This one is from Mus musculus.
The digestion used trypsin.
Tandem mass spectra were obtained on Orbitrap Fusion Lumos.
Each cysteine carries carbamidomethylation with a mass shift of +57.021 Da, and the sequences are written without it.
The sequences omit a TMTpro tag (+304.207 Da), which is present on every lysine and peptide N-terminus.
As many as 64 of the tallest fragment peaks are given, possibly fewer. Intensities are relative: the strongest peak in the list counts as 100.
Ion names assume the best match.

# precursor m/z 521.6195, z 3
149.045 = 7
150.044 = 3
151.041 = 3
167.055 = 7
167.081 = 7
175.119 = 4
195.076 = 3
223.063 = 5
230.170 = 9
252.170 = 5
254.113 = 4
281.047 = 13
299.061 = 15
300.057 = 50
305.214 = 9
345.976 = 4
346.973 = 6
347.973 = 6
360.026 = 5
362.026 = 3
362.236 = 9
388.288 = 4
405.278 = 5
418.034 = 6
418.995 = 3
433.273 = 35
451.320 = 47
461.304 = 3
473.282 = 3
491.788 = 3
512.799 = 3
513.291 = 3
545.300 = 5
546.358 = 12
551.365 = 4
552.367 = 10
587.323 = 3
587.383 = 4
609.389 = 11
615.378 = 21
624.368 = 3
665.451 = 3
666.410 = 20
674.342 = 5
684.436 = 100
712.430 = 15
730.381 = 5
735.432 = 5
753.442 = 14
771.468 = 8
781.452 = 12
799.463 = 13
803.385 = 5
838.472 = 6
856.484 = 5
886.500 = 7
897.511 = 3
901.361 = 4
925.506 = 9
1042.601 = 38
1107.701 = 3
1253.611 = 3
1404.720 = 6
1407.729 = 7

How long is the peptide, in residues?
Length: 10 residues.

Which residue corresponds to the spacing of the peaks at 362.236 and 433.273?
The difference is 71.037, which corresponds to alanine (A), residue mass 71.037.

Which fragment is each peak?
y1 (451.320), y3 (609.389), y4 (666.410), y5 (753.442), b1 (362.236), b2 (433.273), b3 (546.358), y5-H2O (735.432), b4-H3PO4 (615.378), b5-H3PO4 (712.430), b6-H3PO4 (799.463), b7-H3PO4 (856.484), a2 (405.278), intact tag (305.214)

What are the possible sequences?
GALS[Phospho]PSGSAK
Estimated confidence: almost certain, 99%

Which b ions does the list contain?
b1, b2 and b3.